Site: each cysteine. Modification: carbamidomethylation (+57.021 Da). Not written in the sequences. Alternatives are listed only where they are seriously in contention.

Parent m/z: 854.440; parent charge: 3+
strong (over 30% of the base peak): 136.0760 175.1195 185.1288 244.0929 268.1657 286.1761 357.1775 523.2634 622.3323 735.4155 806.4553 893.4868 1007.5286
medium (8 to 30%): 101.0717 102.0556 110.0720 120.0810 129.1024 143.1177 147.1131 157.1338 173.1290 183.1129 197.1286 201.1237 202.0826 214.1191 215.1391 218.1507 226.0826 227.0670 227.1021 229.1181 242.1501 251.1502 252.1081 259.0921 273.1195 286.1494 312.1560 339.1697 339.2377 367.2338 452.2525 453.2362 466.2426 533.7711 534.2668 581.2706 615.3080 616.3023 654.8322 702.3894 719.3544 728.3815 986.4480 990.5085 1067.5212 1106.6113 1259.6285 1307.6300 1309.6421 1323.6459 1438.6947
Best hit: QDILYLHNSLEEVNSALVGYQR
Confidence in the match: 99%
Modified residues: none; Elemental formula: C113H177N31O37; Neutral mass: 2560.298 Da; Order not fixed by the main ion series: Q1-D2, L4-V13, Y20-Q21
Fragment assignments: 523.2634 = y4 | 1007.5286 = y9 | 622.3323 = y5 | 735.4155 = y6 | 893.4868 = y8 | 806.4553 = y7 | 185.1288 = int(AL) | 136.0760 = immonium Y | 244.0929 = b2 | 175.1195 = y1 | 357.1775 = b3 | 110.0720 = immonium H | 157.1338 = int(AL-28) | 339.1697 = b3-18 | 102.0556 = immonium E | 226.0826 = b2-18 | 201.1237 = int(SL) | 101.0717 = a1 | 453.2362 = b4-17 | 990.5085 = y9-17 | 173.1290 = int(SL-28) | 202.0826 = int(NS) | 1309.6421 = b11-17 | 466.2426 = y3 | 1067.5212 = b9-17 | 452.2525 = b4-18 | 534.2668 = b9-17^2+ | 654.8322 = b11-18^2+ | 273.1195 = int(NSA) | 229.1181 = int(DI) | 183.1129 = int(SL-18) | 533.7711 = b9-18^2+ | 259.0921 = int(EE) | 252.1081 = int(HN) | 719.3544 = b12-18^2+ | 1438.6947 = b12-17 | 227.0670 = b2-17 | 214.1191 = int(VN) | 616.3023 = b5-17 | 251.1502 = int(LH) | 286.1494 = y2-17

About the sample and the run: The sample under study is from Homo sapiens. Recorded for this sample: material: ejaculated spermatozoa. Protease for the digest: trypsin. The peptide ions were fragmented by HCD.